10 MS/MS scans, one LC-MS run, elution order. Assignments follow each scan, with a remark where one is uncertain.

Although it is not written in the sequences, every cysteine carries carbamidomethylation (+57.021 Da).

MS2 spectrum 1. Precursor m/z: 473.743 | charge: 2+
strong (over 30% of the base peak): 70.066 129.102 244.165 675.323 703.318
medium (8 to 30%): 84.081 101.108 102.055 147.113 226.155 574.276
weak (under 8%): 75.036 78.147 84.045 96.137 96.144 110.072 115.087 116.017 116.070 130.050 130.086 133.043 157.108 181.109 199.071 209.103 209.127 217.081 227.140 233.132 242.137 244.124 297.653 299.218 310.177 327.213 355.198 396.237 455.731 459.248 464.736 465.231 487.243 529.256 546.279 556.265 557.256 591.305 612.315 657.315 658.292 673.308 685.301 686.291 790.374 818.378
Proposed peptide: RGICSEPK, probability 90%
Labelled peaks:
y2	244.165
b6	703.318
Imm-P	70.066
a6	675.323
y1-H2O	129.102
Imm-K-NH3	84.081
y2-H2O	226.155
y1	147.113
Imm-E	102.055
b5	574.276
Imm-K	101.108
b4	487.243
y1-NH3	130.086
prec-H2O²⁺	464.736
prec-NH3²⁺	465.231
a5	546.279
b5-H2O	556.265
Imm-E-H2O	84.045
y3-H2O	355.198
b6-NH3	686.291
y2-NH3	227.140
b3	327.213
b6-H2O	685.301
int SE	217.081
b4²⁺	244.124
int SE-H2O	199.071
a4	459.248
y7	790.374
Imm-C(cam)	133.043
a3	299.218

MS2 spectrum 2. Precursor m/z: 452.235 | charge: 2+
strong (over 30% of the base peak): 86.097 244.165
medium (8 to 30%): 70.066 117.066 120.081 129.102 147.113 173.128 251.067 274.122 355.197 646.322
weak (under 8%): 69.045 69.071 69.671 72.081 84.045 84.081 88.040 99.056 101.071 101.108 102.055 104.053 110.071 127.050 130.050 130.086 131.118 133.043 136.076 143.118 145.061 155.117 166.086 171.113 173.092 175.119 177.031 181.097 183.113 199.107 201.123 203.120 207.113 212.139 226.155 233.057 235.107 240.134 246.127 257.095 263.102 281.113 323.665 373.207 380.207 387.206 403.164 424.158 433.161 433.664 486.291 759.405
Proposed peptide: GSICLEPK, probability 95%
Labelled peaks:
Imm-L/I	86.097
y2	244.165
y5	646.322
Imm-P	70.066
y1-H2O	129.102
int IC	274.122
int SI-CO	173.128
y1	147.113
y3-H2O	355.197
a2	117.066
b2	145.061
y2-H2O	226.155
Imm-K-NH3	84.081
b3-H2O	240.134
Imm-C(cam)	133.043
int IC-CO	246.127
y4	486.291
int CLE	403.164
y1-NH3	130.086
y6	759.405
Imm-E-H2O	84.045
y3	373.207
int SI	201.123
y5²⁺	323.665
b2-H2O	127.050
int ICL	387.206
Imm-K	101.108
y6²⁺	380.207
Imm-E	102.055
int SI-H2O	183.113

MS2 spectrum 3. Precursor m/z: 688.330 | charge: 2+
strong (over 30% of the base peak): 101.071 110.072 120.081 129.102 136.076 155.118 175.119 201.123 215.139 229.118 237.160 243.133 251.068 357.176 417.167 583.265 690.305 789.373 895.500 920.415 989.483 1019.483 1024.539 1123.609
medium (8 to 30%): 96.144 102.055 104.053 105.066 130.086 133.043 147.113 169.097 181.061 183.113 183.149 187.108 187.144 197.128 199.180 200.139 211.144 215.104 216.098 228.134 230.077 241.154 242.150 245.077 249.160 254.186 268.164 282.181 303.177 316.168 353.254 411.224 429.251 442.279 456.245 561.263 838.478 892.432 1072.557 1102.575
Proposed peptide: DLQVMVEEEQR, probability 99%
Labelled peaks:
a2	201.123
Imm-Q	101.071
y7	920.415
b3	357.176
y1	175.119
b2	229.118
y8	1019.483
y6	789.373
y5	690.305
Imm-E	102.055
y2	303.177
y4	561.263
Imm-M	104.053
b4	456.245

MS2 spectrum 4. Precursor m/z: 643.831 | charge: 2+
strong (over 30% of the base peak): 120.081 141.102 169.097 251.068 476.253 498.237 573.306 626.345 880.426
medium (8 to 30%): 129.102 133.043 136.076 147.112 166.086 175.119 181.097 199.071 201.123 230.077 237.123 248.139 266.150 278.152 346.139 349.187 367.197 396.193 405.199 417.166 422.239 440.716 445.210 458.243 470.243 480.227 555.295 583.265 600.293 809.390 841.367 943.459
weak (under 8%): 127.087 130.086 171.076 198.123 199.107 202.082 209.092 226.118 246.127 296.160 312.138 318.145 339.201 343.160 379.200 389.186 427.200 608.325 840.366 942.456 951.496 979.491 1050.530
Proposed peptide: unknown

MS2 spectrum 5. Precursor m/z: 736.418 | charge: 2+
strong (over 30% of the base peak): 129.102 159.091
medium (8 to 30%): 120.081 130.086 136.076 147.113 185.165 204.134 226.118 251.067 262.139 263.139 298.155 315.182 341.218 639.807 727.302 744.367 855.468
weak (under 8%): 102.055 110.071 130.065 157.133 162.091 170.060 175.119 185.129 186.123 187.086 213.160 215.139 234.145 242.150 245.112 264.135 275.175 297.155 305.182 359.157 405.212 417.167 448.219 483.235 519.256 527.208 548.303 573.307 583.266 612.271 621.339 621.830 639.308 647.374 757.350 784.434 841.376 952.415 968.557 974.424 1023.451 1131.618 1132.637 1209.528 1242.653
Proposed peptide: VIQYLAHVSGGLSK, probability 99%
Labelled peaks:
y1-H2O	129.102
a2	185.165
y1	147.113
b3	341.218
y7-H2O²⁺	315.182
y1-NH3	130.086
Imm-Y	136.076
y9	855.468
y6	548.303
b2	213.160
y8	784.434
y2	234.145
y12-NH3²⁺	621.830
y11	1131.618
y10	968.557
y7	647.374
y12-H2O²⁺	621.339
Imm-H	110.071
int IQY	405.212
y12-NH3	1242.653

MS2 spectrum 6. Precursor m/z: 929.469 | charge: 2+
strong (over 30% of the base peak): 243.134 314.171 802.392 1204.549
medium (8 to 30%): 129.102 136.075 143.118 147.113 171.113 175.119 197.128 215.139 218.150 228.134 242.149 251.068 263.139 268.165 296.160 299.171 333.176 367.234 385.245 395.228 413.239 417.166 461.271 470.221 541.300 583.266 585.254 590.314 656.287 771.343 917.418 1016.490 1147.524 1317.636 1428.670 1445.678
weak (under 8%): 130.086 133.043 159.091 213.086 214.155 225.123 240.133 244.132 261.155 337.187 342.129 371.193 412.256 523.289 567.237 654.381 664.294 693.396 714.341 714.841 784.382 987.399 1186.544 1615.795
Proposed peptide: ELAVQLGMVDPDEKDAK, probability 99%
Labelled peaks:
y7	802.392
b3	314.171
y11	1204.549
b2	243.134
y12	1317.636
a2	215.139
y1-H2O	129.102
b3-H2O	296.160
int AVQ	299.171
y5	590.314
int VQ	228.134
y8	917.418
y13-NH3	1428.670
b4-H2O	395.228
y2	218.150
b4	413.239
y9	1016.490
y4	461.271
int PDEKD	585.254
int AV	171.113
int AV-CO	143.118
int PDEK	470.221
y1	147.113
int QL	242.149
a4	385.245
b5	541.300
int PDEKDA	656.287
y10	1147.524
y3	333.176
y7-H2O	784.382
y1-NH3	130.086
b2-H2O	225.123
int LAVQ	412.256
int QL-CO	214.155
int PDE	342.129
b6	654.381
b5-H2O	523.289
y13-NH3²⁺	714.841
y15	1615.795
int DP	213.086
y11-H2O	1186.544
y13-H2O²⁺	714.341
b7-H2O	693.396

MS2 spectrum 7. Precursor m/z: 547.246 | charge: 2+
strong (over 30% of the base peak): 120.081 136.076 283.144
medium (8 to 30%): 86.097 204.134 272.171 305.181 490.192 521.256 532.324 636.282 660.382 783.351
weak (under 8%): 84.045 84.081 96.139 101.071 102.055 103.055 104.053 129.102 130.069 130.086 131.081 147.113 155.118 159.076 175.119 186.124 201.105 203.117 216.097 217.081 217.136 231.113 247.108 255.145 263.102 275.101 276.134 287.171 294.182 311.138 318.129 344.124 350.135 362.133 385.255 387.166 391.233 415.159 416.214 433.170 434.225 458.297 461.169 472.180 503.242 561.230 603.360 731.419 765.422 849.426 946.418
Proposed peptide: FYFDSETGK, probability 99%
Labelled peaks:
Imm-F	120.081
Imm-Y	136.076
a2	283.144
y7	783.351
y3	305.181
y5	521.256
y6	636.282
y2	204.134
b2	311.138
y1-H2O	129.102
y1	147.113
y8	946.418
int TG-CO	131.081
Imm-K-NH3	84.081
int TG	159.076
int FD	263.102
y1-NH3	130.086
y4	434.225
int SET	318.129
y4-H2O	416.214
y2-H2O	186.124
y5-H2O	503.242
int FDS	350.135
int SE	217.081
y3-H2O	287.171
Imm-E	102.055
Imm-E-H2O	84.045

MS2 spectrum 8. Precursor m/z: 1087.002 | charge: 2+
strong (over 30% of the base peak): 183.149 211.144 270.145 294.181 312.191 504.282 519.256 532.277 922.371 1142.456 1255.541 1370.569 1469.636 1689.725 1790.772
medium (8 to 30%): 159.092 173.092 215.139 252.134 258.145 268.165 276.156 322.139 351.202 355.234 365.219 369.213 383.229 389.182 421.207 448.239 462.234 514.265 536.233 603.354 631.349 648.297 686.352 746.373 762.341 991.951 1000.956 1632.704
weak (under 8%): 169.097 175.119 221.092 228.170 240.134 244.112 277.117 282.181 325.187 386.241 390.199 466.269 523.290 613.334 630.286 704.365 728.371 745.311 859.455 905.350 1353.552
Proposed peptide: TAPLTGYVDLGYCNEGWEK, probability 99%
Labelled peaks:
int PL-CO	183.149
int PL	211.144
y9	1142.456
int PLT	312.191
y11	1370.569
y10	1255.541
y4	519.256
int PLT-H2O	294.181
y12	1469.636
y14	1689.725
y7	922.371
int PLTGY	532.277
b3	270.145
y15	1790.772
int PLTG	369.213
int TGY	322.139
y6	762.341
y2-H2O	258.145
y2	276.156
y5	648.297
y13	1632.704
int PLTGYV	631.349
Imm-W	159.092
b2	173.092
y3	462.234
int LT	215.139
b4	383.229
y17²⁺	1000.956
y17-H2O²⁺	991.951
a4	355.234
b3-H2O	252.134
int TGYV	421.207
b7-H2O	686.352
b4-H2O	365.219
b6-H2O	523.290
b5-H2O	466.269
y11-NH3	1353.552
int AP	169.097
y5-H2O	630.286
int GY	221.092
b7	704.365
int APL	282.181
y7-NH3	905.350
y6-NH3	745.311

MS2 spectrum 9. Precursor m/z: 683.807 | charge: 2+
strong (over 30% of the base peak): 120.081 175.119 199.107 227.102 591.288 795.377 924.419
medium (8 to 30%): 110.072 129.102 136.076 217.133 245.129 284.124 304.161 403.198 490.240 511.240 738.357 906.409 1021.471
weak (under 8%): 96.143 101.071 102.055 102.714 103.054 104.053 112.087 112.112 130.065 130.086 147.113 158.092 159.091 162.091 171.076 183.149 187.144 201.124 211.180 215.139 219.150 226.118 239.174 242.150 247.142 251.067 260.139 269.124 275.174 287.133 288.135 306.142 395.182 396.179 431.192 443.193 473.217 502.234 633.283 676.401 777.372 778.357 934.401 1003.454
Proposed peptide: (pyro)-QSFPEGFTWER, probability 99%
Labelled peaks:
Imm-F	120.081
y6	795.377
int PE	227.102
int PE-CO	199.107
y7	924.419
y4	591.288
y1	175.119
int PEG	284.124
y8	1021.471
y8²⁺	511.240
y3	490.240
y5	738.357
y7-H2O	906.409
int FP	245.129
y2	304.161
int FP-CO	217.133
y8-H2O²⁺	502.234
Imm-W	159.091
int FPEG	431.192
int TW	288.135
Imm-E	102.055
y2-NH3	287.133
b4	443.193
y6-H2O	777.372
y3-NH3	473.217
y1-NH3	158.092
y6-NH3	778.357
Imm-Q	101.071
int TW-CO	260.139
a2	171.076
Imm-R-NH3	112.087
int GFT	306.142
y8-H2O	1003.454

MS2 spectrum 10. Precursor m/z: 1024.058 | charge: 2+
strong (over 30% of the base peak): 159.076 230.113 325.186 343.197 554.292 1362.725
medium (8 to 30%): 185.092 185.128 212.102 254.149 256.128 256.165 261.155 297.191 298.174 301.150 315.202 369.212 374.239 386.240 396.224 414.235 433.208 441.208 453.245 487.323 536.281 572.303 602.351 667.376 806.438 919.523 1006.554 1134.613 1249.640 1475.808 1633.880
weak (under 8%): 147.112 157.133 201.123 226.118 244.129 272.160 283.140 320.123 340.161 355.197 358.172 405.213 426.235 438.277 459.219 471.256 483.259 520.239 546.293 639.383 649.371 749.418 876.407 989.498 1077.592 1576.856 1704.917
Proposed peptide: SAALAGTIIDGASLGFDILNK, probability 99%
Labelled peaks:
b3	230.113
b4	343.197
b7-H2O	554.292
b2	159.076
b4-H2O	325.186
y13	1362.725
y2	261.155
y7	806.438
y11	1134.613
y3	374.239
y12	1249.640
b5-H2O	396.224
b5	414.235
y4	487.323
b8-H2O	667.376
y9	1006.554
a4	315.202
b3-H2O	212.102
y5	602.351
y16	1633.880
int LGFD	433.208
int AL	185.128
b7	572.303
y8	919.523
y14	1475.808
int GTI-H2O	254.149
a5	386.240
int AAL	256.165
b6-H2O	453.245
y6	749.418
int AL-CO	157.133
int GFD	320.123
y2-NH3	244.129
y1	147.112
y17	1704.917
b6	471.256
int GTI	272.160
y10	1077.592
int SLGF	405.213
y15	1576.856
int SL	201.123

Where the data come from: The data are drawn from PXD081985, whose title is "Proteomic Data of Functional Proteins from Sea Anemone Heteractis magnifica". Proteins of the sea anemone Heteractis magnifica tentacle and column were profiled by integrating transcriptome and shotgun proteomics to catalogue venom and functional protein families. This deposit holds tissue proteome runs; the tissues were compared descriptively. Sample conditions: organism: Heteractis magnifica; material: tentacle tissue. For digestion, trypsin was used. MS instrument: Q Exactive | fragmentation: HCD.